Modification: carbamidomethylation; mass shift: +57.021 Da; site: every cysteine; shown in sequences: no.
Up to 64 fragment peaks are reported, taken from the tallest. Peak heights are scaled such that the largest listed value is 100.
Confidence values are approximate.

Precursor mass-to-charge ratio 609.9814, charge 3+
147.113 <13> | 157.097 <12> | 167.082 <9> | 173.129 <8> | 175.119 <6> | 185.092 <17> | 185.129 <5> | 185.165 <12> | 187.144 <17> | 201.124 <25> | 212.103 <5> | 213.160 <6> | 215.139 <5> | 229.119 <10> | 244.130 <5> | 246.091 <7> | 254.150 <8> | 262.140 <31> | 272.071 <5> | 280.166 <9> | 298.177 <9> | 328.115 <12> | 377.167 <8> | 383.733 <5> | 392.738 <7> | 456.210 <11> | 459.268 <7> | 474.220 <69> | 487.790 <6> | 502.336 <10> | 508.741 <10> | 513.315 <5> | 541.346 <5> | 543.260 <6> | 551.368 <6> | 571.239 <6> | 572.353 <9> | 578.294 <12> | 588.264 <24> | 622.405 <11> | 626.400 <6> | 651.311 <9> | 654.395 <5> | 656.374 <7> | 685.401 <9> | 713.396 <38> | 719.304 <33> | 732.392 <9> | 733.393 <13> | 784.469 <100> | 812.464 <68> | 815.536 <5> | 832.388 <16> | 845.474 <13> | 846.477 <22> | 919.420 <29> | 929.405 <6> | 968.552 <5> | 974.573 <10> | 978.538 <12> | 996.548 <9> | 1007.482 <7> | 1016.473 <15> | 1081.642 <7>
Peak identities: y1+ (147.11), y2+ (262.14), y3+ (377.17), y4+ (474.22), y5+ (588.26), y6+ (719.30), y7+ (832.39), y8+ (919.42), y9+ (1016.47), y9++ (508.74), b5+ (541.35), b6+ (656.37), b7+ (713.40), b8+ (812.46), b10+ (996.55), y2-H2O+ (244.13), y4-H2O+ (456.21), y5-NH3+ (571.24), b3-H2O+ (254.15), b10-H2O+ (978.54), a7+ (685.40), a8+ (784.47), a10+ (968.55), internal-GV (157.10), internal-PS-H2O (167.08), internal-SI-CO (173.13), internal-PS (185.09), internal-TI-CO (187.14), internal-SI (201.12), internal-NP (212.10), internal-TI (215.14), internal-MN (246.09), internal-PSI-H2O (280.17), internal-PSI (298.18), internal-PDD (328.12), internal-PSIMN (543.26)
Possible sequences: {"GTIIRDGVPSIMNPDDK": 0.99}
Share of listed intensity explained: 74%
Bonds covered: 12 of 16
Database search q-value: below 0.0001
Source protein: Electron transfer flavoprotein domain protein (etfB, D5RDU8)
Protein's organism: Fusobacterium nucleatum
Observed mass: 1826.922 Da
Order not fixed by the main ion series: G1-R5

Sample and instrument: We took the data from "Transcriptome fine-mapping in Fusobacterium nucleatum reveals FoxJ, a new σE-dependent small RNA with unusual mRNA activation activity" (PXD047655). Organism: Fusobacterium nucleatum subsp. nucleatum ATCC 23726. Recorded for this sample: strain: ATCC 23726; material: cells; genome: NZ_CP028109.1. Peptides were generated by digestion with trypsin. Spectra were recorded on Orbitrap Fusion using HCD fragmentation.